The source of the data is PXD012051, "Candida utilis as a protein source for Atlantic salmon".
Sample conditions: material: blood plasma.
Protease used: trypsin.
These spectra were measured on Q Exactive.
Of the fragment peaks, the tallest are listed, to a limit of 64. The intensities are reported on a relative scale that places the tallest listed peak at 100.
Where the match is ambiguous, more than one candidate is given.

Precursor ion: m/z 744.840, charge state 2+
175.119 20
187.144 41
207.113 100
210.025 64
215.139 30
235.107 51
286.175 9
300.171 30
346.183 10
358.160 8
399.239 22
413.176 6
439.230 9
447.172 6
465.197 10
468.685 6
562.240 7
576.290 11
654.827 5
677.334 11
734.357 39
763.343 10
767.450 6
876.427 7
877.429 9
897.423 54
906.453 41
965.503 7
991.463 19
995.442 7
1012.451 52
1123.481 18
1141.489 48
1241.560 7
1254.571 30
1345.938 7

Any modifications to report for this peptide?
Modifications to report: none.

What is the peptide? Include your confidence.
  SFLEDYGTHYTR [99%]

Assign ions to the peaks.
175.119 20 y1
187.144 41 ?
207.113 100 a2
210.025 64 ?
215.139 30 ?
235.107 51 b2
286.175 9 ?
300.171 30 ?
346.183 10 ?
358.160 8 int(LED)
399.239 22 ?
413.176 6 ?
439.230 9 y3
447.172 6 ?
465.197 10 ?
468.685 6 ?
562.240 7 y9-H2O++
576.290 11 y4
654.827 5 ?
677.334 11 y5
734.357 39 y6
763.343 10 ?
767.450 6 ?
876.427 7 ?
877.429 9 ?
897.423 54 y7
906.453 41 ?
965.503 7 ?
991.463 19 ?
995.442 7 ?
1012.451 52 y8
1123.481 18 y9-H2O
1141.489 48 y9
1241.560 7 ?
1254.571 30 y10
1345.938 7 ?

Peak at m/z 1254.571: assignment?
For m/z 1254.571, the assignment is y10: the last 10 residues (LEDYGTHYTR), charge 1+.

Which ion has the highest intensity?
m/z 207.113 is a2: the first 2 residues (SF), charge 1+, minus CO.